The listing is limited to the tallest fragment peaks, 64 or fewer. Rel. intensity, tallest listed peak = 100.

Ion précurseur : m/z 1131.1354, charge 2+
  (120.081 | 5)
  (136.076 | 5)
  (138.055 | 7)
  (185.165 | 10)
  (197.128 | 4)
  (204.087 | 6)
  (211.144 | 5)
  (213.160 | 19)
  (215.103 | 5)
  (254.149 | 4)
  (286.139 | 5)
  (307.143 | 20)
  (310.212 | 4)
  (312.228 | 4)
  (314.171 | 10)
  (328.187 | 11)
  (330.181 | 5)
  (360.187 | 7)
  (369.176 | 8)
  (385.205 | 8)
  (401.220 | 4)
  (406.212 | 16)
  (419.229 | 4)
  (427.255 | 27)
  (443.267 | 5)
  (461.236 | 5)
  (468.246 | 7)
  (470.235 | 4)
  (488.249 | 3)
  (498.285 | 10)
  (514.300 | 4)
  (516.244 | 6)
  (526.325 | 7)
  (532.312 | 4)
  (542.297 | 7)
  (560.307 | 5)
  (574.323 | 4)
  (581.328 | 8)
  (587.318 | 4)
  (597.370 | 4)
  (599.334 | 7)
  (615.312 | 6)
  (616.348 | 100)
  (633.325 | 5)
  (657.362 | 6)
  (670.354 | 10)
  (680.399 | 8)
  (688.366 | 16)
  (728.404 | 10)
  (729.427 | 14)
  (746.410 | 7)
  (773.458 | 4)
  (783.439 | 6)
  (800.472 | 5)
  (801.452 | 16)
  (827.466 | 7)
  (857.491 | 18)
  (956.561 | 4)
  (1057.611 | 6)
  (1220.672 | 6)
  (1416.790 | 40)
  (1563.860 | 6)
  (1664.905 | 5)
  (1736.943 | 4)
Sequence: VLVDVATFPVYTVGAIPIVC[Carbamidomethyl]K, very strong, 99%
Calculated monoisotopic mass: 2260.2541 Da; Share of listed intensity explained: 66%; Backbone bonds with an ion: 16 of 20; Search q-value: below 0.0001; Residues whose order the peaks leave open: V1-L2, P9-V10, P17-I18, C20-K21
Fragment annotation: 120.081 is immonium F; 136.076 is immonium Y; 185.165 is a2; 197.128 is int. PV; 211.144 is int. IP; 213.160 is b2; 215.103 is int. VD; 286.139 is int. DVA; 307.143 is y2; 310.212 is int. PIV; 312.228 is b3; 314.171 is int. VDV; 328.187 is int. LVD; 385.205 is int. VDVA; 406.212 is y3; 419.229 is int. VATF; 427.255 is b4; 526.325 is b5; 560.307 is int. PVYTV; 616.348 is y5; 680.399 is b7-H2O; 729.427 is y6; 783.439 is y7-NH3; 800.472 is y7; 827.466 is b8-H2O; 857.491 is y8; 956.561 is y9; 1057.611 is y10; 1220.672 is y11; 1416.790 is y13; 1563.860 is y14; 1664.905 is y15

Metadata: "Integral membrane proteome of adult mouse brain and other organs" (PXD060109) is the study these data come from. Sample source (organism): Mus musculus. Sample conditions: genotype: wild type; material: bladder; extract: integral membrane fraction (carbonate-extracted); time: adult. Digested with trypsin.